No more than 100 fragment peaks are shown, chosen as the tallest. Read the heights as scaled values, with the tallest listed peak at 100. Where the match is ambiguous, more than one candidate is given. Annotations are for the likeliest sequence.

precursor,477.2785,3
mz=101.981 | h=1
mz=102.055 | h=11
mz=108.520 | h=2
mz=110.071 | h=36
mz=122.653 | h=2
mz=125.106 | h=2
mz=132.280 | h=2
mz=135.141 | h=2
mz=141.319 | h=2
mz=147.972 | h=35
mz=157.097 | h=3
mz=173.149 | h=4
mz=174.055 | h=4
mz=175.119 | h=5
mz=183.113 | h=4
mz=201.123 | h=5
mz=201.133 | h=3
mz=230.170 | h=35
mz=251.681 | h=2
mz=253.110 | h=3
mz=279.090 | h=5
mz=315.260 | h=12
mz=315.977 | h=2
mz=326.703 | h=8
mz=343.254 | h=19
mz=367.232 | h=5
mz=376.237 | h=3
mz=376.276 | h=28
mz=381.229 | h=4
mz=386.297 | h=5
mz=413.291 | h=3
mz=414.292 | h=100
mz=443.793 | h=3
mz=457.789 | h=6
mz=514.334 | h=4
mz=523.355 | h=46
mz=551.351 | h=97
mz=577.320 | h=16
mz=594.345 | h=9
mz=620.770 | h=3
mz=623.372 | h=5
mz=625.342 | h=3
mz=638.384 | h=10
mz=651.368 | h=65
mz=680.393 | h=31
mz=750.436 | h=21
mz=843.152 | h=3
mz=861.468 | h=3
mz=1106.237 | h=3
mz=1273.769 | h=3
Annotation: 102.055: imm E; 110.071: imm H; 157.097: internal-VG; 230.170: cleaved tag; 315.260: a1+; 343.254: b1+; 376.276: y1+; 381.229: b5-H2O++; 386.297: a2+; 414.292: b2+; 523.355: a3+; 551.351: b3+; 577.320: y2-NH3+; 594.345: y2+; 651.368: y3+; 680.393: b4+; 750.436: y4+; 861.468: y5-H2O+
Best hit: [TMT6plex]-LAHEVGW[Dioxidation]K[TMT6plex] (confidence 90%)
Mods: a TMT 6/10/11-plex tag on the N-terminus, dioxidation on W7 and a TMT 6/10/11-plex tag on K8
Molecular formula: C60[13C]8H106N14[15N]2O17
Theoretical neutral mass: 1428.8131 Da
Precursor mass error: +0.4 ppm
Matched intensity: 79%
Bonds covered: 7 of 7
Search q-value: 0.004
Species: Canis lupus
Precursor neutral mass: 1428.814 Da

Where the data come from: Organism(s): Canis lupus familiaris. Sample details: strain: MDCK-II. Proteins were cut into peptides with trypsin. Instrument for these spectra: Orbitrap Fusion Lumos.